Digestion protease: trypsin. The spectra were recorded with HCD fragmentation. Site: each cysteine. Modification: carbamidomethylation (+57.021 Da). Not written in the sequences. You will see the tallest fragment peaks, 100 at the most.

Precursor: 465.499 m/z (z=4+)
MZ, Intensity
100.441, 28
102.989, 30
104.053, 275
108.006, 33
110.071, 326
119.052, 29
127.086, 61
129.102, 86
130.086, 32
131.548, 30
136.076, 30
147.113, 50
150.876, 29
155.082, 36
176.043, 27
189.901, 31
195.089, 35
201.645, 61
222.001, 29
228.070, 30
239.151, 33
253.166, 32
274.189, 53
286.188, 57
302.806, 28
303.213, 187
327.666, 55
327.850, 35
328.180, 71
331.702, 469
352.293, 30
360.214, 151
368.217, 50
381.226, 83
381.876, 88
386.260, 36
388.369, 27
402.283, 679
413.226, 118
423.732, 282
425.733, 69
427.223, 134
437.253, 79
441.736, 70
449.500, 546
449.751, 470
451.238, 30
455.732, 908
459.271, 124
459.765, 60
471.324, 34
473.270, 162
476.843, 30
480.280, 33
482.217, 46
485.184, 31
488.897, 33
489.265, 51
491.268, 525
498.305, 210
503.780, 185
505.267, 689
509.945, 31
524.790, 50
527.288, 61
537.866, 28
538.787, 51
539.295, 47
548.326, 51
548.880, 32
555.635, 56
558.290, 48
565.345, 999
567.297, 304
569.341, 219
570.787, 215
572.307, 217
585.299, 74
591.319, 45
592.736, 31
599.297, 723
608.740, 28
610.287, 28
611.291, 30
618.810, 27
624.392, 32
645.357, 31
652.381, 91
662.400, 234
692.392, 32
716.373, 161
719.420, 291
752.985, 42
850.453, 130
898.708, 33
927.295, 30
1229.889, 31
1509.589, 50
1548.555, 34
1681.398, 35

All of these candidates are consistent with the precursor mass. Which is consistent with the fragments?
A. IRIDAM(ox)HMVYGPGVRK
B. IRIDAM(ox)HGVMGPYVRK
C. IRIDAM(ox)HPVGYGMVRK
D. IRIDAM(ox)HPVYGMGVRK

B, namely IRIDAM(ox)HGVMGPYVRK.

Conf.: confident, 99%
Marked peaks: y1 +K at 147.11, y2 +R at 303.21, y3 +V at 402.28, y3 2+ at 201.65, y4 +Y at 565.35, y5 +P at 662.40, y5 2+ at 331.70, y6 +G at 719.42, y6 2+ at 360.21, y7 +M at 850.45, y7 2+ at 425.73, y9 2+ +GV at 503.78, y10 2+ +H at 572.31, y10 3+ at 381.88, b4 at 498.31, b5 +A at 569.34, b6 +M(ox) at 716.37, b7 2+ +H at 427.22, b8 2+ +G at 455.73, b9 2+ +V at 505.27, b10 2+ +M at 570.79, b11 2+ +G at 599.30, y1-H2O at 129.10, y1-NH3 at 130.09, y2-NH3 at 286.19, b2-NH3 at 253.17, b2-NH3 2+ at 127.09, b6-CH4SO at 652.38, parent-CH4SO 4+ at 449.50, int GP at 155.08, int HG at 195.09, imm. M at 104.05, imm. H at 110.07, imm. Y at 136.08, parent-CH4SO 4+ isotope at 449.75